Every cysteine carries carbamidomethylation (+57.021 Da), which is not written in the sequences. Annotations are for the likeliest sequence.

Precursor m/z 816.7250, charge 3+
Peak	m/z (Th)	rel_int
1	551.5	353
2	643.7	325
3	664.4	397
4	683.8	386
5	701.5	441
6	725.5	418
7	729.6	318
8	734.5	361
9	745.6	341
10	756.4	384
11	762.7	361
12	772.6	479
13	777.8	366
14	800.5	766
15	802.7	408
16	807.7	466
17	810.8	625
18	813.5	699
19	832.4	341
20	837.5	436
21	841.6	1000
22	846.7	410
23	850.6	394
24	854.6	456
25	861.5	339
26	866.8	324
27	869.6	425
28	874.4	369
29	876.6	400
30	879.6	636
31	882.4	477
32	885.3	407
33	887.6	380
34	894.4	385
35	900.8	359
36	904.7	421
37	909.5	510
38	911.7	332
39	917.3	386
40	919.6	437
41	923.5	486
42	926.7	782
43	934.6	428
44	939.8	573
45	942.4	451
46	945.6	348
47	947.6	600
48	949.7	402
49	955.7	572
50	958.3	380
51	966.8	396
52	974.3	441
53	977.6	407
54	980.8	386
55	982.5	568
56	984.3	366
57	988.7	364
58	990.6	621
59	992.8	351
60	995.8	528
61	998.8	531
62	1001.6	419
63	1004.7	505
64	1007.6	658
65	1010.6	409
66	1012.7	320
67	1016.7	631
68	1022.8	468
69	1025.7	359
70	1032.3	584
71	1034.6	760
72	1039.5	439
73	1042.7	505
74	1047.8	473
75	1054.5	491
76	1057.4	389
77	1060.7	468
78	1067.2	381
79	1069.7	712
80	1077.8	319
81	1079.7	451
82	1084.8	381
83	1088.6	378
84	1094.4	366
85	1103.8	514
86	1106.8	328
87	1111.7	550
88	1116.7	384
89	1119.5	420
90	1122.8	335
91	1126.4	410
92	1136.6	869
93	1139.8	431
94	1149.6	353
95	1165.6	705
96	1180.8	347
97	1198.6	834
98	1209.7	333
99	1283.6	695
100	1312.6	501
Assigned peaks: 664.4 -> y5 | 879.6 -> y7 | 1007.6 -> y8 | 1136.6 -> y9 | 1283.6 -> y10 | 701.5 -> b7 | 800.5 -> b8 | 947.6 -> b9 | 1034.6 -> b10 | 1165.6 -> b11 | 1312.6 -> b12 | 949.7 -> b17^2
Peptide call: AQRGSSNVFSMFEQSQIQEFK
Reliability: 0.99
Chemical formula: C106H162N30O35S; Cleavages seen: 10 of 20; Species: Pogona vitticeps; Neutral mass: 2447.153 Da; Stretches of unproven order: A1-N7, S15-Q16, Q18-K21

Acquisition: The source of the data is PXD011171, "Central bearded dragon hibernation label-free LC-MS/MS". Species sampled: Pogona vitticeps. The enzyme used for digestion was trypsin. The experiment used Orbitrap Fusion Lumos as its mass spectrometer. Fragment m/z values are accurate only to about 0.5.